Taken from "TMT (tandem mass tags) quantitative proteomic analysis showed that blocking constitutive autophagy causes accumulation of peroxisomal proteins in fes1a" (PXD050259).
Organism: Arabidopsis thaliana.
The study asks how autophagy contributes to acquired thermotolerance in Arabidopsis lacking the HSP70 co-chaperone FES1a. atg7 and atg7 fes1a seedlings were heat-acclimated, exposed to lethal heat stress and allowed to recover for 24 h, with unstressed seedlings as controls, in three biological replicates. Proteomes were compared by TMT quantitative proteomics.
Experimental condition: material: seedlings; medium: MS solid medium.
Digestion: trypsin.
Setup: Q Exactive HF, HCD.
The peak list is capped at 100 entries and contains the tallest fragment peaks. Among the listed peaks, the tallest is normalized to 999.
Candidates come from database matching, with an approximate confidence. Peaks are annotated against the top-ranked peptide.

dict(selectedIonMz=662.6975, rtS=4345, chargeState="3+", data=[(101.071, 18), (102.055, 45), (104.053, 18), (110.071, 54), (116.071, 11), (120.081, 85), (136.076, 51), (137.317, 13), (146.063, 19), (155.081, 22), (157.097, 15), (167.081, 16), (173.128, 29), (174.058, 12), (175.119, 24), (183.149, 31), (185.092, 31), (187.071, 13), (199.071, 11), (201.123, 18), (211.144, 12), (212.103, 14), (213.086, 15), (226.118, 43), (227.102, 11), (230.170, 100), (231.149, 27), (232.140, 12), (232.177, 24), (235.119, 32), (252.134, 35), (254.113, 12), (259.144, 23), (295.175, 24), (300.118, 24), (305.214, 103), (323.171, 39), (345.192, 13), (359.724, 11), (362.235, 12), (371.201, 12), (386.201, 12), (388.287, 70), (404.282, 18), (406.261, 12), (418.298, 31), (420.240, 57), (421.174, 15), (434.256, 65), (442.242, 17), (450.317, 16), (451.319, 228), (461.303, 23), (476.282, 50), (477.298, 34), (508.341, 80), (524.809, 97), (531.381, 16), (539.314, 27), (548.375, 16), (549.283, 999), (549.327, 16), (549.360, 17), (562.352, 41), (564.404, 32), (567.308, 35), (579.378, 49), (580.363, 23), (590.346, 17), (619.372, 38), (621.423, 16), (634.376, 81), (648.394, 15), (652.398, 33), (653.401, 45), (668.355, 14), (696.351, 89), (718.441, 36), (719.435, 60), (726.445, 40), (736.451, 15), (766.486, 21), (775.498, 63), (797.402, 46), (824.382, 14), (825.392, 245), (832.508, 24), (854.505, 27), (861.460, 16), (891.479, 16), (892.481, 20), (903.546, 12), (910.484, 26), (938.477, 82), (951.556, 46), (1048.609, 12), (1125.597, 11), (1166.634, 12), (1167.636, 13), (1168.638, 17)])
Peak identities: y1 = 451.319; y2 = 579.378; y3 = 726.445; y5 = 854.505; y6 = 951.556; y6++ = 476.282; y7 = 1048.609; y7++ = 524.809; b1 = 420.240; b2 = 567.308; b3 = 696.351; b4 = 825.392; b5 = 938.477; y2-NH3 = 562.352; a2 = 539.314; a3 = 668.355; a4 = 797.402; a5 = 910.484; int PGA = 226.118; int PPG = 252.134; int PPGA = 323.171; imm. Q = 101.071; imm. E = 102.055; imm. F = 120.081; cleaved tag = 305.214
Peptide matches:
  [TMTpro]-DFEELPPGAFQK[TMTpro], probability 0.99
Theoretical neutral mass: 1985.0755 Da | Share of listed intensity explained: 35% | Cleavages seen: 10 of 11 | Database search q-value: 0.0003 | Order not fixed by the main ion series: G8-A9